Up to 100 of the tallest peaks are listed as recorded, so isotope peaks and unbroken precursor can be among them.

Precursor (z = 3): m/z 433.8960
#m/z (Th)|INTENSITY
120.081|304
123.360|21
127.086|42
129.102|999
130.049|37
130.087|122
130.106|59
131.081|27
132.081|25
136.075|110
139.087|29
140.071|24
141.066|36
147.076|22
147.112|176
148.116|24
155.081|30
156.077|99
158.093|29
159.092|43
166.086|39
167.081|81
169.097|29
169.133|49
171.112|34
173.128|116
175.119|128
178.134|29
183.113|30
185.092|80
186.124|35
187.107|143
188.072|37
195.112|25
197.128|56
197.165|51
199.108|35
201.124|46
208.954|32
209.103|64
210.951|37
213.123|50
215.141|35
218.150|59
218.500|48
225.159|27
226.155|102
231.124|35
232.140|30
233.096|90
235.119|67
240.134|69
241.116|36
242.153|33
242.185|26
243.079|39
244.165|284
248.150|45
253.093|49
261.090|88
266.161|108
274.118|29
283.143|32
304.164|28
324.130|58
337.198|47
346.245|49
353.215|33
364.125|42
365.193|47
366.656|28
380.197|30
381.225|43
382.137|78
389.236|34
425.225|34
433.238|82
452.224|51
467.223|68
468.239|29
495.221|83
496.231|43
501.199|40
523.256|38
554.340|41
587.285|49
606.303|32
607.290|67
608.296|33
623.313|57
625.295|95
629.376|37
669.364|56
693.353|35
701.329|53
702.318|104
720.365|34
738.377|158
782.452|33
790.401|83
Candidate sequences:
1. KEMEIDAHKAK (0.90)
Modifications: none; Calculated monoisotopic mass: 1298.6653 Da; Mass error: +0.7 ppm; Intensity explained: 27%; Bonds covered: 7 of 10; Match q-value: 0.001; Neutral mass: 1298.666 Da; Stretches of unproven order: K1-E4
Annotated peaks: y1 (147.112); y2 (218.150); y3 (346.245); y4^2+ (242.153); y5 (554.340); y6 (669.364); y7 (782.452); y1-18 (129.102); y1-17 (130.087); y2-17 (201.124); b2-18 (240.134); b2-17 (241.116); b4-17 (501.199); y1-18 13C (130.106); y1 13C (148.116)

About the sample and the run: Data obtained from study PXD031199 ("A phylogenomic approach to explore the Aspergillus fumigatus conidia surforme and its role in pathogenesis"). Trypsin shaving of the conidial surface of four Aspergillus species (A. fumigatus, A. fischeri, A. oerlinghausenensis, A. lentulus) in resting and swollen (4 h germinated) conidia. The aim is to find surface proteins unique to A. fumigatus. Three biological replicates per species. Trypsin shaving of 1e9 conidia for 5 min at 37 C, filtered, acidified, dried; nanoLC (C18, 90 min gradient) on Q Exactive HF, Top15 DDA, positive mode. Recorded for this sample: material: conidial surface peptides (trypsin shaving); medium: potato dextrose agar. The protease here was trypsin. Analysis was carried out on Q Exactive HF.